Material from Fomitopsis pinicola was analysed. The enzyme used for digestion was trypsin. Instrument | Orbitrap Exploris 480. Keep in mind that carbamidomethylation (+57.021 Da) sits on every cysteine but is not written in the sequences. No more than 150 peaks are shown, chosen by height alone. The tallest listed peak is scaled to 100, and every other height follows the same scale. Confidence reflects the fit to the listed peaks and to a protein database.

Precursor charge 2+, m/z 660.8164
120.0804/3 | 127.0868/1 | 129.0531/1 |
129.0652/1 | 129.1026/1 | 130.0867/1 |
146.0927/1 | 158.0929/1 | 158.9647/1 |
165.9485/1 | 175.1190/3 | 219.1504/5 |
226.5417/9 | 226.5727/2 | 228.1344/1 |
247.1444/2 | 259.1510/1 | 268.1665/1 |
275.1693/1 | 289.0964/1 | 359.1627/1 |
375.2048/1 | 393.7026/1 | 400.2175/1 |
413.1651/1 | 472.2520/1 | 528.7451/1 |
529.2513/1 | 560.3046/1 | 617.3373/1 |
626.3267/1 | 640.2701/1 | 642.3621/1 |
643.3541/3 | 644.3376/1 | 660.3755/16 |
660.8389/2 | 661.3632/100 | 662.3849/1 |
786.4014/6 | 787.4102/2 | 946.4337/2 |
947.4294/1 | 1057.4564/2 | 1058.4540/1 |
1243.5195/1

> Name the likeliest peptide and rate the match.
FVQCPEGEVQK (prob. 0.99)

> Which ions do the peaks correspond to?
{"120.0804": "imm. F", "129.1026": "y(1)-H2O", "130.0867": "y(1)-NH3", "219.1504": "a(2)", "247.1444": "b(2)", "275.1693": "y(2)", "375.2048": "b(3)", "393.7026": "y(7)^2+", "413.1651": "int PEGE", "528.7451": "y(9)-H2O^2+", "529.2513": "y(9)-H2O^2+ 13C", "560.3046": "y(5)", "786.4014": "y(7)", "787.4102": "y(7) 13C", "946.4337": "y(8)", "947.4294": "y(8) 13C", "1057.4564": "y(9)-NH3", "1058.4540": "y(9)-NH3 13C"}

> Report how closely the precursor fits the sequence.
+0.2 ppm, based on a calculated m/z of 660.8163.

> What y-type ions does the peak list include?
y2, y5, y7 and y8.

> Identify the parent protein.
RuvB-like helicase (DAEQUDRAFT_699526, A0A165L4T0, Daedalea quercina), residues 222 to 232 (other genes whose proteins hold it: 1).

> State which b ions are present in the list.
b2 and b3.